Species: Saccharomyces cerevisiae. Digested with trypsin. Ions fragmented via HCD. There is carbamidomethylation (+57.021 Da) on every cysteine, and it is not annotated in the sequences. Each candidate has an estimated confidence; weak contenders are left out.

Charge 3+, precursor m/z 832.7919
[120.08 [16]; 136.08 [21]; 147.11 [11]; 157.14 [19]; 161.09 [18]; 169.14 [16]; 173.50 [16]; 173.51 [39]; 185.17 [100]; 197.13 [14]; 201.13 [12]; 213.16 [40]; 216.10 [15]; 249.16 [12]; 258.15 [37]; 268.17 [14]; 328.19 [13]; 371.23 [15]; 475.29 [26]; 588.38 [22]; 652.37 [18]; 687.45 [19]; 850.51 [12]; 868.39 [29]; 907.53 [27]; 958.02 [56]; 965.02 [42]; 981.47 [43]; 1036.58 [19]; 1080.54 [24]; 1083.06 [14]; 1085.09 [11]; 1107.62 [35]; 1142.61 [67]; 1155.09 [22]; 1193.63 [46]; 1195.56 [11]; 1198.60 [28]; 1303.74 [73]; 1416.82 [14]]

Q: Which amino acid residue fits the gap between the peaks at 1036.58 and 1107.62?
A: Gap of 71.04 observed, consistent with residue mass 71.04 for alanine (A).

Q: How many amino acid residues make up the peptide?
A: Length: 25 residues.

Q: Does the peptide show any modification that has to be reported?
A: Negative.

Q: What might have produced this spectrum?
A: VIDSGDGVTHVIPVAEGYVIGSAIK (0.99)

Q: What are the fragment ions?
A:
  185.17 a2+
  1303.74 y13+
  1142.61 y23++
  1193.63 b12+
  981.47 b10+
  213.16 b2+
  258.15 int(GVT)
  1107.62 y11+
  907.53 y9+
  475.29 y5+
  1080.54 b11+
  588.38 y6+
  136.08 immonium Y
  1036.58 y10+
  687.45 y7+
  652.37 y13++
  169.14 int(PV-CO)
  216.10 int(GSA)
  197.13 int(PV)
  268.17 int(PVA)
  1416.82 y14+
  328.19 b3+
  850.51 y8+
  201.13 y4-NH3++
  1085.09 y22++
  147.11 y1+